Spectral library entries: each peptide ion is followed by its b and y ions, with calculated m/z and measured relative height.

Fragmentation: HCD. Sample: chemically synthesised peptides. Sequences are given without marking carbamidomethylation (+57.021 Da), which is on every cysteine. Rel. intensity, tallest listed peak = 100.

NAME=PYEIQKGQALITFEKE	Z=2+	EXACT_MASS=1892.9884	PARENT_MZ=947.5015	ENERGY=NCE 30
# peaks
148.060 2% = y(1), 261.123 36% = b(2), 276.155 62% = y(2), 390.166 100% = b(3)
405.198 21% = y(3), 503.250 30% = b(4), 552.266 22% = y(4), 564.806 8% = b(10) 2+
621.348 3% = b(11) 2+, 631.309 21% = b(5), 653.314 44% = y(5), 752.922 3% = y(13) 2+
759.404 14% = b(6), 766.398 17% = y(6), 816.425 6% = b(7), 817.443 11% = y(14) 2+
879.482 9% = y(7), 898.975 4% = y(15) 2+, 944.484 7% = b(8), 950.519 8% = y(8)
1015.521 8% = b(9), 1078.578 3% = y(9), 1128.605 16% = b(10), 1135.599 32% = y(10)
1241.689 19% = b(11), 1263.694 20% = y(11), 1342.737 6% = b(12), 1391.753 9% = y(12)
1489.805 3% = b(13), 1504.837 6% = y(13), 1618.848 4% = b(14)

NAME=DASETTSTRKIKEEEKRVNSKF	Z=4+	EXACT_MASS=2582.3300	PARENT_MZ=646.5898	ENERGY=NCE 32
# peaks
166.086 11% = y(1), 187.071 30% = b(2), 274.103 7% = b(3), 294.181 2% = y(2)
439.764 6% = y(7) 2+, 568.807 1% = y(9) 2+, 631.362 4% = y(15) 3+, 633.328 5% = y(10) 2+
660.373 7% = y(16) 3+, 694.055 16% = y(17) 3+, 697.375 6% = y(11) 2+, 727.738 48% = y(18) 3+
753.917 2% = y(12) 2+, 770.752 33% = y(19) 3+, 799.763 100% = y(20) 3+, 806.758 9% = b(21) 3+
823.442 5% = y(21) 3+, 853.416 2% = b(15) 2+, 878.521 1% = y(7), 1091.103 2% = y(18) 2+

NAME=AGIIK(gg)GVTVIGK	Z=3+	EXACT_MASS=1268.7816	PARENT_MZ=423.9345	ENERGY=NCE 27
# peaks
129.066 9% = b(2), 147.113 19% = y(1), 204.134 67% = y(2), 242.150 49% = b(3)
317.218 75% = y(3), 355.234 15% = b(4), 416.287 35% = y(4), 458.285 34% = y(8) 2+
514.827 51% = y(9) 2+, 517.334 100% = y(5), 571.369 6% = y(10) 2+, 597.372 7% = b(5)
616.403 12% = y(6), 654.393 22% = b(6), 673.424 71% = y(7), 753.462 11% = b(7)
854.509 8% = b(8), 915.562 13% = y(8), 1028.646 7% = y(9)

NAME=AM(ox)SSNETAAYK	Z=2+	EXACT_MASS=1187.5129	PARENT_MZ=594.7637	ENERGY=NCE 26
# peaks
147.113 7% = y(1), 219.080 45% = b(2), 306.112 8% = b(3), 310.176 11% = y(2)
381.213 7% = y(3), 393.144 1% = b(4), 452.250 5% = y(4), 507.187 1% = b(5)
553.298 8% = y(5), 559.245 18% = y(10) 2+, 636.229 2% = b(6), 682.341 6% = y(6)
796.384 10% = y(7), 808.314 2% = b(8), 879.351 2% = b(9), 883.416 17% = y(8)
970.448 100% = y(9), 1042.415 2% = b(10)

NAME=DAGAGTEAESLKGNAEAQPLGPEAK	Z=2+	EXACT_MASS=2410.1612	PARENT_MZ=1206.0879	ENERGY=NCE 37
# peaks
147.113 5% = y(1), 187.071 7% = b(2), 218.150 28% = y(2), 244.093 20% = b(3)
315.130 9% = b(4), 347.193 4% = y(3), 372.151 7% = b(5), 444.245 40% = y(4)
473.199 5% = b(6), 501.267 74% = y(5), 602.242 6% = b(7), 614.351 9% = y(6)
673.279 6% = b(8), 705.373 2% = y(14) 2+, 711.404 100% = y(7), 802.321 4% = b(9)
839.462 3% = y(8), 889.353 2% = b(10), 905.471 1% = y(18) 2+, 910.499 9% = y(9)
1002.437 1% = b(11), 1039.542 4% = y(10), 1110.579 5% = y(11), 1187.554 2% = b(13)
1224.622 3% = y(12), 1281.643 10% = y(13), 1301.597 2% = b(14), 1372.634 2% = b(15)
1409.738 7% = y(14), 1522.822 2% = y(15), 1609.854 2% = y(16), 1700.772 1% = b(18)
1738.897 1% = y(17)

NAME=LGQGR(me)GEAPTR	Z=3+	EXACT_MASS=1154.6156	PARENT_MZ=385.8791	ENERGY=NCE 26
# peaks
171.113 3% = b(2), 175.119 3% = y(1), 373.219 2% = y(3), 429.233 11% = y(8) 2+
444.257 2% = y(4), 493.262 24% = y(9) 2+, 521.773 100% = y(10) 2+, 630.321 1% = y(6)

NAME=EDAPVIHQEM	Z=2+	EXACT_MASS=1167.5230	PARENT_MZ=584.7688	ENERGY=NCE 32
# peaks
150.058 31% = y(1), 245.077 71% = b(2), 316.114 14% = b(3), 407.159 11% = y(3)
427.215 100% = y(7) 2+, 462.734 8% = y(8) 2+, 512.235 5% = b(5), 544.218 58% = y(4)
657.302 35% = y(5), 756.371 22% = y(6), 853.424 90% = y(7), 924.461 17% = y(8)
1039.488 5% = y(9)

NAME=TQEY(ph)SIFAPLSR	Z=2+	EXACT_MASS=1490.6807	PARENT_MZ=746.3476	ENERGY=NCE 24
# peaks
175.119 8% = y(1), 230.114 36% = b(2), 262.151 4% = y(2), 359.156 12% = b(3)
472.288 100% = y(4), 543.325 55% = y(5), 602.186 19% = b(4), 631.794 18% = y(10) 2+
689.218 8% = b(5), 690.393 57% = y(6), 695.824 4% = y(11) 2+, 802.302 8% = b(6)
803.477 12% = y(7), 890.509 28% = y(8), 949.370 15% = b(7), 1020.407 25% = b(8)
1133.539 25% = y(9), 1262.582 44% = y(10)

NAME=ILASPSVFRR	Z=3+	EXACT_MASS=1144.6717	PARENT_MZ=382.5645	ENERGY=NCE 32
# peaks
175.119 25% = y(1), 227.175 9% = b(2), 289.182 2% = y(4) 2+, 331.220 1% = y(2)
332.698 3% = y(5) 2+, 381.224 78% = y(6) 2+, 424.741 42% = y(7) 2+, 460.259 100% = y(8) 2+
478.288 5% = y(3), 516.801 58% = y(9) 2+, 577.357 3% = y(4), 664.389 8% = y(5)
761.442 10% = y(6), 848.474 3% = y(7)

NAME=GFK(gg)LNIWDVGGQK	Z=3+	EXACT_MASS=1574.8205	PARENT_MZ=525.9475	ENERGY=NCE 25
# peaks
147.113 8% = y(1), 205.097 5% = b(2), 244.645 3% = y(5) 2+, 332.193 4% = y(3)
337.685 4% = b(5) 2+, 389.214 46% = y(4), 394.227 3% = b(6) 2+, 447.235 15% = b(3)
451.740 6% = y(8) 2+, 487.266 3% = b(7) 2+, 488.283 38% = y(5), 560.319 11% = b(4)
565.304 3% = y(10) 2+, 603.310 100% = y(6), 674.362 41% = b(5), 686.373 22% = y(11) 2+
787.446 58% = b(6), 789.389 72% = y(7), 902.473 8% = y(8), 973.525 3% = b(7)
1016.516 5% = y(9), 1088.552 6% = b(8)

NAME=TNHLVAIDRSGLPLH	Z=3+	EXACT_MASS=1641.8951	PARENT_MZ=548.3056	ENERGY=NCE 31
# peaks
156.077 100% = y(1), 216.098 7% = b(2), 269.161 5% = y(2), 353.157 24% = b(3)
366.214 11% = y(3), 390.230 6% = y(7) 2+, 447.743 1% = y(8) 2+, 466.241 10% = b(4)
504.285 3% = y(9) 2+, 539.804 12% = y(10) 2+, 565.309 5% = b(5), 582.810 4% = b(11) 2+
589.338 23% = y(11) 2+, 623.351 2% = y(6), 636.346 2% = b(6), 639.352 18% = b(12) 2+
645.880 23% = y(12) 2+, 687.878 8% = b(13) 2+, 714.410 9% = y(13) 2+, 744.420 8% = b(14) 2+
894.479 1% = y(8), 1078.600 3% = y(10), 1177.669 2% = y(11), 1277.696 3% = b(12)

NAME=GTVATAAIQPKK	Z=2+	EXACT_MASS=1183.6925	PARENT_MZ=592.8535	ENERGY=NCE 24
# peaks
147.113 13% = y(1), 159.076 7% = b(2), 258.145 22% = b(3), 275.208 3% = y(2)
329.182 34% = b(4), 372.261 56% = y(3), 428.766 10% = y(8) 2+, 430.230 18% = b(5)
464.285 40% = y(9) 2+, 500.319 22% = y(4), 501.267 10% = b(6), 513.819 53% = y(10) 2+
564.343 5% = y(11) 2+, 572.304 15% = b(7), 613.403 31% = y(5), 684.440 59% = y(6)
755.477 72% = y(7), 813.446 13% = b(9), 856.525 100% = y(8), 927.562 71% = y(9)
1026.631 10% = y(10), 1038.594 4% = b(11)

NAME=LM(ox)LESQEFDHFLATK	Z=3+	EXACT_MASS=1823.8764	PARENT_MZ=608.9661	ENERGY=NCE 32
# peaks
147.113 38% = y(1), 248.160 50% = y(2), 261.127 100% = b(2), 319.198 41% = y(3)
358.708 12% = y(6) 2+, 374.211 15% = b(3), 416.222 3% = y(7) 2+, 432.282 24% = y(4)
489.756 9% = y(8) 2+, 503.253 6% = b(4), 554.277 6% = y(9) 2+, 579.350 24% = y(5)
618.306 6% = y(10) 2+, 661.822 59% = y(11) 2+, 716.409 24% = y(6), 718.344 9% = b(6)
726.344 32% = y(12) 2+, 782.886 65% = y(13) 2+, 831.436 24% = y(7), 856.403 12% = y(14) 2+
978.504 26% = y(8), 1107.547 24% = y(9), 1235.605 6% = y(10), 1246.541 6% = b(10)
1322.638 18% = y(11), 1451.680 3% = y(12)